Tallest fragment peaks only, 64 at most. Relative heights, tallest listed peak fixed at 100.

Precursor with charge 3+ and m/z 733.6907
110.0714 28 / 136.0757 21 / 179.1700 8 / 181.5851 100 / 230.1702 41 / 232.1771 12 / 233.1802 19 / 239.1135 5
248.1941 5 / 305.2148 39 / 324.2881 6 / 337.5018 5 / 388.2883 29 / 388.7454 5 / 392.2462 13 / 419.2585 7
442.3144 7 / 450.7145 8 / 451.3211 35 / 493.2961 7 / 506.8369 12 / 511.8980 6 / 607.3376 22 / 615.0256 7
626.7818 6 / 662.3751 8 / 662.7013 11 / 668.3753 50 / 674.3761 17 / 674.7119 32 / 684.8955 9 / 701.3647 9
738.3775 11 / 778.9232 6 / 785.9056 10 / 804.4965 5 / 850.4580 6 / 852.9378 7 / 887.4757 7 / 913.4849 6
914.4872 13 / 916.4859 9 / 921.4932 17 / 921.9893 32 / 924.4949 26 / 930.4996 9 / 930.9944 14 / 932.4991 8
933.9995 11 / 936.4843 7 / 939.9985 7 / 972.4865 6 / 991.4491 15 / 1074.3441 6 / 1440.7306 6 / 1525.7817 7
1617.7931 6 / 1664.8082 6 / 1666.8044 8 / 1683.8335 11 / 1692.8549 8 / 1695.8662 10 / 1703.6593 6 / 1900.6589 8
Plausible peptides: {"(+304.21)-STNMS(+79.97)S(+79.97)DEK(+304.21)K(+304.21)": "probable"}
Elemental formula: C67[13C]21H152N16[15N]6O35P2S | Theoretical neutral mass: 2198.0513 Da | Error: -0.5 ppm | Bonds covered: 7 of 9 | Protein match: Tyrosine kinase-like protein, putative (PF3D7_0211700, O96197) | Taxon: Plasmodium falciparum | Observed mass: 2198.050 Da | Order not shown by the fragments: S5-D7
Peaks accounted for: 305.2148 is tag ion, 392.2462 is b1, 442.3144 is y2 2+, 451.3211 is y1, 493.2961 is b2, 506.8369 is y3 2+, 607.3376 is b3, 738.3775 is b4

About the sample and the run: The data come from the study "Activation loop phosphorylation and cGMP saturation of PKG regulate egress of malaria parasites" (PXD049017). Organism: Plasmodium falciparum 3D7. Saponin-lysed schizonts, urea extraction, LysC/trypsin digestion, TMTpro 18-plex labelling, SMOAC (TiO2 and Fe-NTA) phosphopeptide enrichment, high-pH reversed-phase fractionation; nanoLC on 50 cm EASY-Spray column, Orbitrap DDA with HCD MS2 and SPS MS3. Protease for the digest: trypsin. The mass spectrometer used was Orbitrap Eclipse, with HCD as the fragmentation method.